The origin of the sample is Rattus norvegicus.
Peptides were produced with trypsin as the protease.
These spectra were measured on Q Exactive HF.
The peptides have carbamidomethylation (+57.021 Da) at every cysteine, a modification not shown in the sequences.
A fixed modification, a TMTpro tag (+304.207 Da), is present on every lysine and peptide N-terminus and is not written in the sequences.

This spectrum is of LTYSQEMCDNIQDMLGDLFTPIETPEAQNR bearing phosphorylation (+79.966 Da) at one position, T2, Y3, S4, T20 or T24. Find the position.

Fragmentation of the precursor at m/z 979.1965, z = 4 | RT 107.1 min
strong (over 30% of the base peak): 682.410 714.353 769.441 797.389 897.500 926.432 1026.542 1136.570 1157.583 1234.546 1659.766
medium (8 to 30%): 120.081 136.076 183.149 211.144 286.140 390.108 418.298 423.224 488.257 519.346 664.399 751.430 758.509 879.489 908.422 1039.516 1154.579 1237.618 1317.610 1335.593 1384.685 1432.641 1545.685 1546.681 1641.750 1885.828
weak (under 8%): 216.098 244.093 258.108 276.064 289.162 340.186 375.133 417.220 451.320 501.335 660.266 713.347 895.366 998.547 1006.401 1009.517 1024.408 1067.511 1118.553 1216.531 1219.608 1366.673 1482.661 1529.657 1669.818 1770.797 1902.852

With the modification on T24 there is a fit to y7 at 895.366, y8 at 1024.408 and y10 at 1234.546; with it on T20 there is not. With the modification on T24 there is a fit to b6 at 1026.542, y10 at 1234.546 and b11 at 1659.766; with it on S4 there is not. T24 accounts for b6 at 1026.542, y10 at 1234.546 and b11 at 1659.766, which Y3 cannot do. Site = T24; peptide = LTYSQEMCDNIQDMLGDLFTPIET(ph)PEAQNR.

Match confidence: very strong
Annotation:
- 1136.570: y10-H3PO4
- 1026.542: b6
- 714.353: y6
- 1234.546: y10
- 1659.766: b11
- 1157.583: b7
- 682.410: b3
- 897.500: b5
- 769.441: b4
- 797.389: y7-H3PO4
- 926.432: y8-H3PO4
- 120.081: imm(F)
- 519.346: b2
- 1237.618: y11-H3PO4
- 418.298: b1
- 1335.593: y11
- 183.149: int. PI-CO
- 1546.681: b10
- 751.430: b4-H2O
- 488.257: y4
- 879.489: b5-H2O
- 1432.641: b9
- 136.076: imm(Y)
- 1317.610: b8
- 1641.750: b11-H2O
- 1384.685: y12-H3PO4
- 390.108: int. CDN
- 286.140: int. LGD
- 664.399: b3-H2O
- 1885.828: b13-NH3
- 1039.516: y9-H3PO4
- 211.144: int. PI
- 1024.408: y8
- 1902.852: b13
- 417.220: y3
- 1529.657: b10-NH3
- 375.133: int. QDM
- 244.093: int. QD
- 276.064: int. CD
- 1216.531: y10-H2O
- 258.108: int. QE
- 1006.401: y8-H2O
- 340.186: int. PIE
- 1482.661: y12
- 998.547: a6
- 895.366: y7
- 289.162: y2
- 501.335: b2-H2O
- 216.098: int. SQ
- 1669.818: y15-H3PO4
- 1009.517: b6-NH3
- 1770.797: b12-NH3